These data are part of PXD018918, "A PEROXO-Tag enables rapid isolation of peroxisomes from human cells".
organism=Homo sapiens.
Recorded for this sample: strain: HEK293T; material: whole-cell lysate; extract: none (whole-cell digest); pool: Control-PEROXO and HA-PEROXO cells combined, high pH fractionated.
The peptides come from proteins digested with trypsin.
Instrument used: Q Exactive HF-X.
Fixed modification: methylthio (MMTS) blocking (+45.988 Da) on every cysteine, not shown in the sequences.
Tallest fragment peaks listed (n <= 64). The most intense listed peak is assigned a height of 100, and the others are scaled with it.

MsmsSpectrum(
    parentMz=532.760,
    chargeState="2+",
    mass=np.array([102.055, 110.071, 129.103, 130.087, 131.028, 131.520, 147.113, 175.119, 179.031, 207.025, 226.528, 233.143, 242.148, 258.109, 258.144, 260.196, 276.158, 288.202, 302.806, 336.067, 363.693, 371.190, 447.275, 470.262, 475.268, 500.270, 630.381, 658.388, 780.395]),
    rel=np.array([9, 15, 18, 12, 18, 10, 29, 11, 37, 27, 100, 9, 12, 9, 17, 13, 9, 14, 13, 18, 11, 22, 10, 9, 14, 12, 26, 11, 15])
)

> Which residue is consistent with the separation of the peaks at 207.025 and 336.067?
With a residue mass of 129.043, glutamate (E) matches the gap of 129.042.

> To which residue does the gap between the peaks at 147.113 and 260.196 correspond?
The gap amounts to 113.083; the matching residue is leucine or isoleucine (L/I) at residue mass 113.084.

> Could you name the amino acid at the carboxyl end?
The residue is lysine (K).

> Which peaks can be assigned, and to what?
147.113 y1
260.196 y2
630.381 y5
207.025 b2
336.067 b3
129.103 y1-H2O
130.087 y1-NH3
500.270 y4-NH3
179.031 a2
371.190 internal IQE
470.262 internal EVIQ
102.055 Imm-E

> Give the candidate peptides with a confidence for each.
GCEVIQEIK (0.99)

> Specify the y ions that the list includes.
y1, y2 and y5.

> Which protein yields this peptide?
RNA-binding protein RO60 (RO60, P10155), residues 70 to 78.

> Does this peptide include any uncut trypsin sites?
None.